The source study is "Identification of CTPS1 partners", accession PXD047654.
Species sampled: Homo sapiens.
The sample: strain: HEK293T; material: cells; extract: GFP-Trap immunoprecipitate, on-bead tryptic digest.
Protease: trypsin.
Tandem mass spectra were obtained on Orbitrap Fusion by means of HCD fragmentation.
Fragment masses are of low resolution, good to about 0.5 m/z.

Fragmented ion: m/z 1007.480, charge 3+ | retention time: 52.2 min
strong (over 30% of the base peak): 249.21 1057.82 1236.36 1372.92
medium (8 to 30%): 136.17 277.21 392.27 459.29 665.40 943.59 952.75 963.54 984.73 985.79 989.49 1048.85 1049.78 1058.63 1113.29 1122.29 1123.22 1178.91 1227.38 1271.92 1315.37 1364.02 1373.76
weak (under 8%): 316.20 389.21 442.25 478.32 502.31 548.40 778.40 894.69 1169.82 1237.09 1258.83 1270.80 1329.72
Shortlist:
  YIDSADLEPITSQEEPVRYHEAW[Oxidation]QK [40%]
Precursor neutral mass: 3019.418 Da
Fragment ions: imm(Y) (136.17), a2 (249.21), b2 (277.21), b3 (392.27), y3-H2O (459.29), y4 (548.40), b6 (665.40), b7 (778.40), y15-H2O++ (943.59), y15++ (952.75), y17-H2O++ (1048.85), y17++ (1057.82), y18-H2O++ (1113.29), y18++ (1122.29), y19-H2O++ (1169.82), y19++ (1178.91), y20-H2O++ (1227.38), y20++ (1236.36), b21++ (1237.09), y21++ (1271.92), y22++ (1315.37), y10 (1329.72), y23++ (1372.92)